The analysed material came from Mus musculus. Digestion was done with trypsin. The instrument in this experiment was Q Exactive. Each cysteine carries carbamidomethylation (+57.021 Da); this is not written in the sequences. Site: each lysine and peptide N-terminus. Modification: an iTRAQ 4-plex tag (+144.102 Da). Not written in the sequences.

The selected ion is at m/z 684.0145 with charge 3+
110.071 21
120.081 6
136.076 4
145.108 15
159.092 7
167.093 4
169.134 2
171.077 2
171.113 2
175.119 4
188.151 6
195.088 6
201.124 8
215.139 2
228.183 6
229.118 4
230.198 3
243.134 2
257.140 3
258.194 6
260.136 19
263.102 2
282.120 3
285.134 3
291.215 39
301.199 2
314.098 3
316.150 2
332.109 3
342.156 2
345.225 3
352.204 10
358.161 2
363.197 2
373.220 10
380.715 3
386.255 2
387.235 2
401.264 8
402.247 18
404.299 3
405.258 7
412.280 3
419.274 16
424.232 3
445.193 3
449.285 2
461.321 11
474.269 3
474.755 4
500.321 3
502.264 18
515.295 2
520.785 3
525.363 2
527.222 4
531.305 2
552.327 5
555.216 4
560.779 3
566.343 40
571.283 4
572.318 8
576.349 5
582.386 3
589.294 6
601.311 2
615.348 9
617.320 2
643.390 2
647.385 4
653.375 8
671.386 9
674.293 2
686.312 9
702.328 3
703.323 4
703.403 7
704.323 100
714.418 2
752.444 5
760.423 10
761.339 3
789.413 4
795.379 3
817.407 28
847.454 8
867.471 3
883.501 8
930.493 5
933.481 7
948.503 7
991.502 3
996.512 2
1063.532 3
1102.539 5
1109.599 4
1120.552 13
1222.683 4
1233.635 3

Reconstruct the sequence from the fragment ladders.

A precursor at m/z 684.0145 with charge 3+ means a neutral mass of 2049.022 Da.

We read the y series from the C-terminus, starting from water plus a proton (19.018):
y1 291.215: +272.197 = K(+144.10)
y2 419.274: +128.059 = Q
y3 566.343: +147.069 = F
y4 703.403: +137.060 = H
y5 760.423: +57.020 = G
y6 847.454: +87.031 = S
y7 948.503: +101.049 = T
y8 1063.532: +115.029 = D
y9 1120.552: +57.020 = G
y10 1233.635: +113.083 = L/I
From the last y ion to the whole peptide (MH+): 816.39 = a gap of unknown composition

Start at 1.007 (a proton) and follow the b series from the N-terminus:
b1 260.136: +259.129 = D with the terminal +144.10
b2 373.220: +113.084 = L/I
b3 502.264: +129.044 = E
b4 589.294: +87.030 = S
b5 704.323: +115.029 = D
b6 817.407: +113.084 = L/I
b7 930.493: +113.086 = L/I
b9 1102.539: +172.046 = possibly D + G (order not shown)

Peptide: DLESDIIGDTSGHFQK | calculated mass: 2049.026 Da. Note that the steps do not separate L from I.

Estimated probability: 99%
Assignments:
* 110.071 = imm H
* 120.081 = imm F
* 145.108 = tag ion
* 167.093 = internal GH-CO
* 171.113 = internal IG
* 195.088 = internal GH
* 201.124 = internal DI-CO
* 215.139 = internal LE-CO
* 229.118 = internal DI
* 243.134 = internal LE
* 257.140 = internal HF-CO
* 260.136 = b1
* 282.120 = internal SGH
* 285.134 = internal HF
* 291.215 = y1
* 314.098 = internal ESD-H2O
* 316.150 = internal SDI
* 332.109 = internal ESD
* 342.156 = internal GHF
* 345.225 = a2
* 352.204 = y4++
* 373.220 = b2
* 380.715 = y5++
* 401.264 = y2-H2O
* 402.247 = y2-NH3
* 419.274 = y2
* 424.232 = y6++
* 445.193 = internal LESD
* 474.269 = a3
* 474.755 = y7++
* 502.264 = b3
* 560.779 = y9++
* 566.343 = y3
* 571.283 = b4-H2O
* 589.294 = b4
* 617.320 = y10++
* 686.312 = b5-H2O
* 703.403 = y4
* 704.323 = b5
* 760.423 = y5
* 789.413 = a6
* 817.407 = b6
* 847.454 = y6
* 930.493 = b7
* 948.503 = y7
* 1063.532 = y8
* 1102.539 = b9
* 1120.552 = y9
* 1233.635 = y10